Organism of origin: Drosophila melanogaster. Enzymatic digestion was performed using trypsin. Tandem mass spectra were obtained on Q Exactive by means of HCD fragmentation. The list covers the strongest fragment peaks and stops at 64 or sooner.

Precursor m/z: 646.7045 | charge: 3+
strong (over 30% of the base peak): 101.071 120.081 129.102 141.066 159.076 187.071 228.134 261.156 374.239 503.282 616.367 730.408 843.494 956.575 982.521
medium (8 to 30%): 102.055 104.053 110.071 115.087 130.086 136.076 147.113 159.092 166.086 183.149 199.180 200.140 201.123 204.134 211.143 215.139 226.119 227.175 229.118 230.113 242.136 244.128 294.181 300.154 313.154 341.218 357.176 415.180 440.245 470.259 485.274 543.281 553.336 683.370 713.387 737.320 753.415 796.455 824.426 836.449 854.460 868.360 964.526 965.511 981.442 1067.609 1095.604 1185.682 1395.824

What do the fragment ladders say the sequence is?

A precursor at m/z 646.7045 with charge 3+ means a neutral mass of 1937.092 Da.

y ladder (C-terminus first), start = water + proton (19.018):
y1 147.113: +128.095 = K
y2 204.134: +57.021 = G
y3 261.156: +57.022 = G
y4 374.239: +113.083 = L/I
y5 503.282: +129.043 = E
y6 616.367: +113.085 = L/I
y7 730.408: +114.041 = N
y8 843.494: +113.086 = L/I
y9 956.575: +113.081 = L/I
y11 1185.682: +229.107 = a gap that may be Q + T (this step gives no order)
y13 1395.824: +210.142 = a gap that may be L/I + P (this step gives no order)
What is left from the last y ion to MH+: 542.27 = unidentified residues

Stepping through the b ions from the N-terminus, beginning from a proton (1.007):
b 187.071: +186.064 = a gap that may be W, or A + D, or E + G (this step gives no order)
b 300.154: +113.083 = L/I
b 415.180: +115.026 = D
b 543.281: +128.101 = K
b 753.415: +210.134 = a gap that may be L/I + P (this step gives no order)
b 854.460: +101.045 = T
b 982.521: +128.061 = Q
b 1095.604: +113.083 = L/I

So far the sequence reads [186.064]LDK[210.134]TQLLNLELGGK, with masses in place of the unread parts. L stands for leucine or isoleucine, which have the same mass.

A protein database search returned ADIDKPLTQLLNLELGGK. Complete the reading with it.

186.064 = AD (calculated 186.064)
210.134 = PL (calculated 210.137)
Peptide mass: 1937.083 Da (calculated).

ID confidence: very high
Assigned peaks:
101.071  imm. Q
102.055  imm. E
129.102  y1-H2O
130.086  y1-NH3
147.113  y1
159.076  a2
183.149  int PL-CO
187.071  b2
199.180  int LL-CO
200.140  int LN-CO
201.123  int DI-CO
204.134  y2
211.143  int PL
215.139  int LT
227.175  int LL
228.134  int LN
229.118  int DI
230.113  int TQ
244.128  y3-NH3
261.156  y3
300.154  b3
341.218  int LLN
357.176  int NLE
374.239  y4
415.180  b4
470.259  int LNLE
485.274  y5-H2O
503.282  y5
543.281  b5
553.336  int PLTQL
616.367  y6
713.387  y7-NH3
730.408  y7
753.415  b7
836.449  b8-H2O
843.494  y8
854.460  b8
956.575  y9
982.521  b9
1067.609  y10-NH3
1095.604  b10
1185.682  y11
1395.824  y13